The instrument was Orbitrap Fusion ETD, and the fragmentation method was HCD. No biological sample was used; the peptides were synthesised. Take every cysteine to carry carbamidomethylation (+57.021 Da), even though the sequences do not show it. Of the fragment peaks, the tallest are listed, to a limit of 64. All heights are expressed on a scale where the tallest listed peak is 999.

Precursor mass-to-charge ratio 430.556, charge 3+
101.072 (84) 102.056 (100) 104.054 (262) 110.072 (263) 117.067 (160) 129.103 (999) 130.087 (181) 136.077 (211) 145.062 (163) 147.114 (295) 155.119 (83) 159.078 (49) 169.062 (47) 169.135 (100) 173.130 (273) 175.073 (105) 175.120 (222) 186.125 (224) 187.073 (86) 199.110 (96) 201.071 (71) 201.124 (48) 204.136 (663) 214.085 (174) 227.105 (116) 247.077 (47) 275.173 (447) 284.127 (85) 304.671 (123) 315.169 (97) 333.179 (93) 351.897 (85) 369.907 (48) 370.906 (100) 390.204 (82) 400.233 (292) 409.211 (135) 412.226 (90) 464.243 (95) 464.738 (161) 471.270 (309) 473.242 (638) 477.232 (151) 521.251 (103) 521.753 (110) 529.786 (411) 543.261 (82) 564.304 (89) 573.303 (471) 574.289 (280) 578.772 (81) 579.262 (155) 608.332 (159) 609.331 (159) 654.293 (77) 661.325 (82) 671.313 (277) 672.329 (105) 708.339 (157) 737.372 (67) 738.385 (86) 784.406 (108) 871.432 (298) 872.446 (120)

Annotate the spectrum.
| m/z | ion |
|---|---|
| 147.114 | y1 +K |
| 204.136 | y2 +G |
| 275.173 | y3 +A |
| 390.204 | y4 +D |
| 477.232 | y5 +S |
| 574.289 | y6 +P |
| 661.325 | y7 +S |
| 409.211 | y8++ +R |
| 529.786 | y10++ +LQ |
| 573.303 | y11++ +S |
| 145.062 | b2 +GS |
| 473.242 | b5 +SLQ |
| 315.169 | b6++ +R |
| 129.103 | y1-H2O |
| 130.087 | y1-NH3 |
| 186.125 | y2-H2O |
| 464.243 | y9-H2O++ |
| 464.738 | y9-NH3++ |
| 564.304 | y11-H2O++ |
| 214.085 | b3-H2O |
| 117.067 | a2 |
| 159.078 | int DA-CO |
| 173.130 | int SL-CO |
| 175.073 | int SS |
| 187.073 | int DA |
| 201.124 | int SL |
| 101.072 | imm. Q |

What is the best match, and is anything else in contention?
GSSLQRSPSDAGK
Conf.: confident